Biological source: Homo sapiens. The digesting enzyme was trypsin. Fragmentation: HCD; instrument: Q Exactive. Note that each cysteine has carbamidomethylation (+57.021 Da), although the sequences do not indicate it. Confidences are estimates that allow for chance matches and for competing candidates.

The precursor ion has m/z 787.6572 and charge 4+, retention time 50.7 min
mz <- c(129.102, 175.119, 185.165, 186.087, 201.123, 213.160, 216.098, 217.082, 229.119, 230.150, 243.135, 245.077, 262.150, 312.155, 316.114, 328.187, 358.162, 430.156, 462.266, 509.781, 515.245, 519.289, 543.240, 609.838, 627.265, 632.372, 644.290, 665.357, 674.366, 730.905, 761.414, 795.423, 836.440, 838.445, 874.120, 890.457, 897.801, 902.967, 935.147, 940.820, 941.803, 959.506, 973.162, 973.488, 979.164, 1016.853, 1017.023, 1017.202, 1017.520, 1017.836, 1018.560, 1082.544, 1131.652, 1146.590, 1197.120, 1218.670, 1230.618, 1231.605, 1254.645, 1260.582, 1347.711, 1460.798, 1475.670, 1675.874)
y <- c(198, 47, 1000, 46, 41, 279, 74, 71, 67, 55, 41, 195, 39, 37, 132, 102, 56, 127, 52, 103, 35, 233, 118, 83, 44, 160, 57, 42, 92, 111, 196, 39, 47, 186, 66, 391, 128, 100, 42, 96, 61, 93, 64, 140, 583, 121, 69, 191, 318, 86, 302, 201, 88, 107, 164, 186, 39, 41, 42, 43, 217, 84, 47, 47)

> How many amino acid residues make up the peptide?
Residue count: 28.

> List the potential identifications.
#1 VIDEANLTKMDLESQIESLKEELGSLSR | 99%

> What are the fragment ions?
y1 175.12
a2 185.17
int(AN) 186.09
int(SL) 201.12
b2 213.16
int(SQ) 216.10
int(ES) 217.08
int(ID) 229.12
int(TK) 230.15
int(LE) 243.14
int(DE) 245.08
y2 262.15
int(DEA) 316.11
b3 328.19
int(IDE) 358.16
int(DEAN) 430.16
y4 462.27
y9^2+ 509.78
y5 519.29
y11^2+ 609.84
y6 632.37
y12-H2O^2+ 665.36
y12^2+ 674.37
y13^2+ 730.91
y7 761.41
y15^2+ 838.45
y23^3+ 874.12
y8 890.46
y24^3+ 897.80
y16^2+ 902.97
y25^3+ 940.82
y17^2+ 959.51
y26^3+ 979.16
y27^3+ 1016.85
y18^2+ 1017.02
y9 1018.56
y19^2+ 1082.54
y20^2+ 1146.59
y21^2+ 1197.12
y11 1218.67
b11 1230.62
y12 1347.71
y13 1460.80
y15 1675.87

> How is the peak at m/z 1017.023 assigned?
It is y18^2+ at m/z 1017.023: the last 18 residues (DLESQIESLKEELGSLSR), charge 2+.

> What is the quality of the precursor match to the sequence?
m/z (calc) = 787.6577; error = -0.6 ppm.

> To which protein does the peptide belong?
Phakinin (BFSP2, Q13515), residues 212 to 239.

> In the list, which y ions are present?
y1, y2, y4, y5, y6, y7, y8, y9, y11, y12, y13, y15, y16, y17, y18, y19, y20, y21, y23, y24, y25, y26 and y27.